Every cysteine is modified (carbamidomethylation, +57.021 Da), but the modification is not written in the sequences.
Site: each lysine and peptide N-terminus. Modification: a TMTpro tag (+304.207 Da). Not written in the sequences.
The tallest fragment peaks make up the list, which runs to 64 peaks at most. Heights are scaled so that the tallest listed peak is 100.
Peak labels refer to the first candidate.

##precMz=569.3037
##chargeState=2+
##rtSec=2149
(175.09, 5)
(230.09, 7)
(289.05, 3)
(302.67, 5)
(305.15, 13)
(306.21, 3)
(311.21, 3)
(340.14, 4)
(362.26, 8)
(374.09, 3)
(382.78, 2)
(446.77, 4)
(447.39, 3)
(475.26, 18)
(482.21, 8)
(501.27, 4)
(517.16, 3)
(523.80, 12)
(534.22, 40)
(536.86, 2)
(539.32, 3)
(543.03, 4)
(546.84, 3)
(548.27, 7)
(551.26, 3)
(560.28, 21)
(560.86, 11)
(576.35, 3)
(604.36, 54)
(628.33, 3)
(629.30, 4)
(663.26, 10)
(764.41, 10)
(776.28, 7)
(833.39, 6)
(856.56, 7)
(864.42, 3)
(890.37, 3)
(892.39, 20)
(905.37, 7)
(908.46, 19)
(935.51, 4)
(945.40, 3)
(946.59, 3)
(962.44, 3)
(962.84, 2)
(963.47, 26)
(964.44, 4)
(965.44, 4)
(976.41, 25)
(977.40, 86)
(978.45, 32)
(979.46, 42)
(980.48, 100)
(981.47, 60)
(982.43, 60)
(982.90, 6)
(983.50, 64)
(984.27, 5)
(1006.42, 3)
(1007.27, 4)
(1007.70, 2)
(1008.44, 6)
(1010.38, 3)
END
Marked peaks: 175.09 [y1]; 362.26 [b1]; 374.09 [y3]; 447.39 [a2]; 475.26 [b2]; 517.16 [y4-NH3]; 534.22 [y4]; 560.28 [prec-H2O 2+]; 576.35 [a3]; 604.36 [b3]; 663.26 [y5]; 764.41 [b4]; 776.28 [y6]; 864.42 [a5]; 892.39 [b5]; 935.51 [a6]; 945.40 [b6-H2O]; 963.47 [b6]; 964.44 [b6 M+1]
Hits:
1. GIECQAR	99%
PTMs: only the fixed ones
Chemical formula: C40[13C]7H81N13[15N]2O15S
Calculated mass: 1136.5933 Da
Precursor mass error: -0.4 ppm
Bond coverage: 6 of 6
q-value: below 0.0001
From protein: PIG-L family deacetylase (KY5_0154c, A0A291Q0R6)
Residues: 193-199
Taxon: Streptomyces formicae
Observed mass: 1136.593 Da
Order taken from the database: none

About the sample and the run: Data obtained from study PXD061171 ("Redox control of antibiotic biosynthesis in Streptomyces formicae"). This one is from Streptomyces formicae. Recorded for this sample: material: whole-cell biomass; medium: SFM agar; time: 5 days growth. The protein sample was treated with trypsin for digestion. MS/MS on Orbitrap Eclipse, fragmentation by CID. The fragment scans are low resolution (about ±0.5 m/z).